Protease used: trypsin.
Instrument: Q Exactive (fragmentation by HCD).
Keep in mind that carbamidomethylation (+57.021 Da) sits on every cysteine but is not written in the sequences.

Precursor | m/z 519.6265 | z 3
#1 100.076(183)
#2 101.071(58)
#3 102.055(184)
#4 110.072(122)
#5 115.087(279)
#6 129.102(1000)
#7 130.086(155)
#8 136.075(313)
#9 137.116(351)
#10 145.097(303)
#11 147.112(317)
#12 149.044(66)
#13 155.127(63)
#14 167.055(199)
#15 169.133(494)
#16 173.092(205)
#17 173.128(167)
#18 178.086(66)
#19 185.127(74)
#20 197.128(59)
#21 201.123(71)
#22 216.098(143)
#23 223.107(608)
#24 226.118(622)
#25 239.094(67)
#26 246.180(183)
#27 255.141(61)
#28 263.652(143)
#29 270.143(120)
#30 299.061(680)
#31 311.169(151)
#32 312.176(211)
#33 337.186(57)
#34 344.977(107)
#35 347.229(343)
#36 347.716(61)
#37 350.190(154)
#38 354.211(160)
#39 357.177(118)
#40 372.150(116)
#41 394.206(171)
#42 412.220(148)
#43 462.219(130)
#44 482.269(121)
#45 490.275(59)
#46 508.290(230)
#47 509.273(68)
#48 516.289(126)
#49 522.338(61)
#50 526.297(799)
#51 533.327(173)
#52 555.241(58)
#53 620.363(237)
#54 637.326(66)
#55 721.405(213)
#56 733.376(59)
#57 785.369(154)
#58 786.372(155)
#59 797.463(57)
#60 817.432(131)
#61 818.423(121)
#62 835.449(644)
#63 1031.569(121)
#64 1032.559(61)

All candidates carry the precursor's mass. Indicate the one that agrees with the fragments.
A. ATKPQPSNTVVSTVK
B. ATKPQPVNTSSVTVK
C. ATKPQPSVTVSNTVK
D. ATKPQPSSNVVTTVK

B, namely ATKPQPVNTSSVTVK.

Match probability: 99%
Assigned peaks:
mz,ion
101.07,immonium Q
129.10,y1-H2O
130.09,y1-NH3
145.10,a2
147.11,y1
173.09,b2
246.18,y2
255.14,b5-NH3²⁺
263.65,b5²⁺
311.17,internal PVN
312.18,b6²⁺
347.23,y3
354.21,internal KPQ
412.22,internal PVNT
508.29,b5-H2O
509.27,b5-NH3
516.29,y10²⁺
526.30,b5
533.33,y5
620.36,y6
637.33,internal PQPVNT
721.41,y7
817.43,y8-H2O
818.42,y8-NH3
835.45,y8
1031.57,y10